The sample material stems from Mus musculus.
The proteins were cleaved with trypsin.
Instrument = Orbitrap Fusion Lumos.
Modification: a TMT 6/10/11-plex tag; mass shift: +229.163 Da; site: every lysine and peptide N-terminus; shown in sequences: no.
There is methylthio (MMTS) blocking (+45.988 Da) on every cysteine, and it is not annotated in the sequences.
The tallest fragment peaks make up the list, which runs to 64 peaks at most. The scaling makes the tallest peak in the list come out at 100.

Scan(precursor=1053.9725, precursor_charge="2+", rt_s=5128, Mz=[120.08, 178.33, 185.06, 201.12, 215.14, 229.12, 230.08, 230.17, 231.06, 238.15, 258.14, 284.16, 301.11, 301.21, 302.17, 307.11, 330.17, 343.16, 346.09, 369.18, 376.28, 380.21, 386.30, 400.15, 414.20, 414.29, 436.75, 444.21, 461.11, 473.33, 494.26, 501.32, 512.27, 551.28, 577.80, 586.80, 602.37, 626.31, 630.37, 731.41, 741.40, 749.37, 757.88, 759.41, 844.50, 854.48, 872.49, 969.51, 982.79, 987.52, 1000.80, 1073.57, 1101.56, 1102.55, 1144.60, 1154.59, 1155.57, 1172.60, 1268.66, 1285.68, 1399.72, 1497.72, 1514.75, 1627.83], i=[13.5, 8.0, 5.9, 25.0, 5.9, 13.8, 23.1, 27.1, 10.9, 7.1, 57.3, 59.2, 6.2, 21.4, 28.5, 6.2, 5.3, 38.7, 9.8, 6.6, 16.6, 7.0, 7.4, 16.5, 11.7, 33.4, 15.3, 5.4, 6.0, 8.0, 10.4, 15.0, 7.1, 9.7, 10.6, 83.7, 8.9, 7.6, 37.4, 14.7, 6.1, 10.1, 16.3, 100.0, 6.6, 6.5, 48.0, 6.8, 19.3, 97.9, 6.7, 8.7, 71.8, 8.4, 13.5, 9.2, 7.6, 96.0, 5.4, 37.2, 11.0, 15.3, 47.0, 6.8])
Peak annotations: {"301.21": "b1", "414.29": "b2", "501.32": "b3", "630.37": "b4", "759.41": "b5", "872.49": "b6", "987.52": "b7", "1101.56": "b8", "1172.60": "b9", "1285.68": "b10", "1399.72": "b11", "1514.75": "b12", "1627.83": "b13", "201.12": "y2-H3PO4", "741.40": "b5-H2O", "854.48": "b6-H2O", "969.51": "b7-H2O", "1154.59": "b9-H2O", "1155.57": "b9-NH3", "1268.66": "b10-NH3", "1497.72": "b12-NH3", "386.30": "a2", "473.33": "a3", "602.37": "a4", "731.41": "a5", "844.50": "a6", "1073.57": "a8", "1144.60": "a9", "229.12": "LD internal", "230.08": "DN internal", "301.11": "DNA internal", "330.17": "ISE internal", "343.16": "LDN internal", "414.20": "LDNA internal", "230.17": "cleaved tag"}
Leading candidate: AISEELDNALNDIT[Phospho]S[Phospho]L, 0.99
Molecular formula: C80[13C]4H142N19[15N]O38P2; Calculated mass: 2105.9374 Da; Explained intensity: 65%; Backbone bonds with an ion: 13 of 15; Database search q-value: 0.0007; Source protein: Tropomyosin beta chain (Tpm2, P58774); Taxon: Mus musculus; Neutral mass: 2105.930 Da